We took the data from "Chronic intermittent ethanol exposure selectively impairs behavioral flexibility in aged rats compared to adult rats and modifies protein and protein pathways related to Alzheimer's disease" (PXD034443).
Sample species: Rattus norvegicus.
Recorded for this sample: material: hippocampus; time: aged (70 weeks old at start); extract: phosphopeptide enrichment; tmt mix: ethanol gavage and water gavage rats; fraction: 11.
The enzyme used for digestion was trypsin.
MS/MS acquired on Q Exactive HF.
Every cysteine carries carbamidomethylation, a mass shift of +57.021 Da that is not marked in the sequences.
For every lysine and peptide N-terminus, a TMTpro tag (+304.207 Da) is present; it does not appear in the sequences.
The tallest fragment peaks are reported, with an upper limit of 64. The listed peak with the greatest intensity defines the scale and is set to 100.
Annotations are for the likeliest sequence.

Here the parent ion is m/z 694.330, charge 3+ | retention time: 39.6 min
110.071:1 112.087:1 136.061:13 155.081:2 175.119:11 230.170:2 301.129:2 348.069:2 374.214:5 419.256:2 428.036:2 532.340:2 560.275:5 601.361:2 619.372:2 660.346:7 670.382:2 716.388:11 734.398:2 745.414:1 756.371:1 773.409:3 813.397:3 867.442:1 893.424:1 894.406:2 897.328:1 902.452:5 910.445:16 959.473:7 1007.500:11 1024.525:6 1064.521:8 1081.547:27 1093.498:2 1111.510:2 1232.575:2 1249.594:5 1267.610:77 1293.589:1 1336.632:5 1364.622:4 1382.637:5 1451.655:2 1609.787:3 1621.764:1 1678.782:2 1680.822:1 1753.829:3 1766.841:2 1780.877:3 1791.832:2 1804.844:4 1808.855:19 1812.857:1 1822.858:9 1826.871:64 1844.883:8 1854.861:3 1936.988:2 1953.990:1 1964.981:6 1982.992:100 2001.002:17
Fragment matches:
y13: 1267.610
y11: 1081.547
y9-NH3: 910.445
y1: 175.119
y10-NH3: 1007.500
y11-NH3: 1064.521
b8-H3PO4: 959.473
y10: 1024.525
b7-H3PO4: 902.452
y5: 560.275
y14: 1382.637
y13-H2O: 1249.594
y3: 374.214
y14-H2O: 1364.622
y8-NH3: 813.397
b15-H3PO4: 1609.787
b4-H3PO4: 601.361
b3: 532.340
y15-H3PO4: 1451.655
internal GP: 155.081
b2: 419.256
y17-H3PO4: 1621.764
imm(R-NH3): 112.087
b16-H3PO4: 1680.822
y7-NH3: 756.371
Assignment: GGLS[Phospho]DGEGPPGGRGEAQR - 99%
Modified residues: phosphorylation on S4
Formula: C75[13C]7H135N26[15N]2O33P
Theoretical neutral mass: 2079.9660 Da
Intensity explained: 41%
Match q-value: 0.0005
Protein match: Synaptic vesicle glycoprotein 2A (Sv2a, Q02563)
Residues: 124-141
Observed mass: 2079.968 Da
Order not shown by the fragments: G1-G2, G6-E7, P9-R13, G14-E15, A16-Q17